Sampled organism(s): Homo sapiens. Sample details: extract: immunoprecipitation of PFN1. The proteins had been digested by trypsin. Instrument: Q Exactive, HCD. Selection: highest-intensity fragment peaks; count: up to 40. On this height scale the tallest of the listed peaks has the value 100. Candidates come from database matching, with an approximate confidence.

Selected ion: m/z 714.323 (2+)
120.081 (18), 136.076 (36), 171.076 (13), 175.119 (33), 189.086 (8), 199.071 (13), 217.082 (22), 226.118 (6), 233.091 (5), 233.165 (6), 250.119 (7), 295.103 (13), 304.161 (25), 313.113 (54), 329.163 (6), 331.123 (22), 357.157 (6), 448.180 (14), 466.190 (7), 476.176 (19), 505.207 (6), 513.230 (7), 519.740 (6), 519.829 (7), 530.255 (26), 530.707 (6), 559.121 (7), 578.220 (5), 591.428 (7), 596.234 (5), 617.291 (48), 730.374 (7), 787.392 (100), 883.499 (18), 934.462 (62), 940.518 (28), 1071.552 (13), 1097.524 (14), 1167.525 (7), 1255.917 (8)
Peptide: ESNYFGLSPEER
Estimated probability: 0.99
Competing matches: none
Formula: C62H90N16O23
Theoretical neutral mass: 1426.6365 Da
Explained intensity: 72%
Bond coverage: 9 of 11
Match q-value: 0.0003
From protein: OTU domain-containing protein 4 (OTUD4, Q01804)
Residues: 436-447
Peaks accounted for: y7 787.392 | y8 934.462 | b3-H2O 313.113 | y5 617.291 | imm(Y) 136.076 | y1 175.119 | y4 530.255 | y2 304.161 | b3 331.123 | b2 217.082 | b4-H2O 476.176 | imm(F) 120.081 | y9 1097.524 | b2-H2O 199.071 | a2 189.086 | y6 730.374 | y4-NH3 513.230